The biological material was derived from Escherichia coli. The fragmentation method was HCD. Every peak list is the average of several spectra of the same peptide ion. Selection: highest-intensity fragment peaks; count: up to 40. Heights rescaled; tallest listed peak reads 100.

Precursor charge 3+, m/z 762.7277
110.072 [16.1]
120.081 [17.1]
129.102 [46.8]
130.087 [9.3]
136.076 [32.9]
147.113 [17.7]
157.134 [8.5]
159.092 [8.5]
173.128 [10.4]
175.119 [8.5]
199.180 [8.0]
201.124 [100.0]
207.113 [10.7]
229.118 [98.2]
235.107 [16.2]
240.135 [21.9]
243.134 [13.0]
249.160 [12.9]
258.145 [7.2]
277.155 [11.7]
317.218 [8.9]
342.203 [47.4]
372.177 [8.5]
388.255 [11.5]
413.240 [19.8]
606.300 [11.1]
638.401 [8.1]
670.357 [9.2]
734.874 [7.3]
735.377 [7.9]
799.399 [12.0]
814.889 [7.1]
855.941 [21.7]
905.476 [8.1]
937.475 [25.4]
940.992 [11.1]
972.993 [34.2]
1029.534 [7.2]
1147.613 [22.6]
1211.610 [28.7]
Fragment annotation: 147.11 [y_1 +K], 317.22 [y_3 +AV], 388.26 [y_4 +A], 638.40 [y_6 +HL], 1211.61 [y_11], 670.36 [y_12^2 +K], 734.87 [y_13^2 +E], 799.40 [y_14^2 +E], 855.94 [y_15^2 +L], 937.48 [y_16^2 +Y], 972.99 [y_17^2 +A], 1029.53 [y_18^2 +I], 229.12 [b_2 +DL], 342.20 [b_3 +I], 413.24 [b_4 +A], 129.10 [y_1-H2O], 130.09 [y_1-NH3], 1147.61 [y_11-CH4SO], 905.48 [y_16-CH4SO^2], 940.99 [y_17-CH4SO^2], 201.12 [a_2], 207.11 [internal AY-CO], 235.11 [internal AY], 240.14 [internal EK-H2O], 243.13 [internal LE], 249.16 [internal YL-CO], 258.15 [internal EK], 277.16 [internal YL], 372.18 [internal LEE], 110.07 [imm. H], 136.08 [imm. Y], 735.38 [y_13^2+i]
Putative peptide: DLIAYLEEKPEM(ox)AEHLAAVK (0.99)
Elemental formula: C102H164N24O33S; Calculated monoisotopic mass: 2285.1613 Da; Explained intensity: 90%; Bond coverage: 12 of 19; Protein match: Orotate phosphoribosyltransferase (pyrE, P0A7E3); Residues the ladder does not order: D1-L2, P10-E14, H15-L16, A18-V19